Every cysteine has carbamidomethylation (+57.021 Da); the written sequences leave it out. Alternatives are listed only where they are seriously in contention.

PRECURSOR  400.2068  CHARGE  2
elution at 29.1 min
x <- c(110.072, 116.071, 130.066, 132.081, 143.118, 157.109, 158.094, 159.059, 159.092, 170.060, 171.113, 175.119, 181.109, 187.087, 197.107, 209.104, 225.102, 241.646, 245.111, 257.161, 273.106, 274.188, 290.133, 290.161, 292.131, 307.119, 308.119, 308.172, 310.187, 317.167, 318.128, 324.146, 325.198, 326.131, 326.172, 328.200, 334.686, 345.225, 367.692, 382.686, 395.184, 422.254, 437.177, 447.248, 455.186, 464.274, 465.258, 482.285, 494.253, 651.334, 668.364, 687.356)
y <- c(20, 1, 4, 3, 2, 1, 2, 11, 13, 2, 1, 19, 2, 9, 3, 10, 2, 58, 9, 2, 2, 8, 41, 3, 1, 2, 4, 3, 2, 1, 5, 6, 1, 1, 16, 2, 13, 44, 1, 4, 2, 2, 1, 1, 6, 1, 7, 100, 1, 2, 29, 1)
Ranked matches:
  MWHAVR [99%]
PTMs: none | Chemical formula: C36H54N12O7S | Theoretical neutral mass: 798.3959 Da | Explained intensity: 85% | Backbone bonds with an ion: 5 of 5 | Organism: Homo sapiens | Measured neutral mass: 798.399 Da | Order not fixed by the main ion series: none
Assigned peaks: 110.07 -> imm(H) | 143.12 -> int. AV-CO | 157.11 -> y1-H2O | 158.09 -> y1-NH3 | 159.09 -> imm(W) | 171.11 -> int. AV | 175.12 -> y1 | 181.11 -> int. HA-CO | 209.10 -> int. HA | 241.65 -> y4++ | 257.16 -> y2-NH3 | 274.19 -> y2 | 290.13 -> a2 | 308.17 -> int. HAV | 318.13 -> b2 | 324.15 -> int. WH | 326.17 -> y5-NH3++ | 328.20 -> y3-NH3 | 334.69 -> y5++ | 345.23 -> y3 | 395.18 -> int. WHA | 437.18 -> b3-H2O | 455.19 -> b3 | 464.27 -> y4-H2O | 465.26 -> y4-NH3 | 482.29 -> y4 | 494.25 -> int. WHAV | 651.33 -> y5-NH3 | 668.36 -> y5

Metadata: Sample origin: Homo sapiens. How were the ions fragmented? By HCD.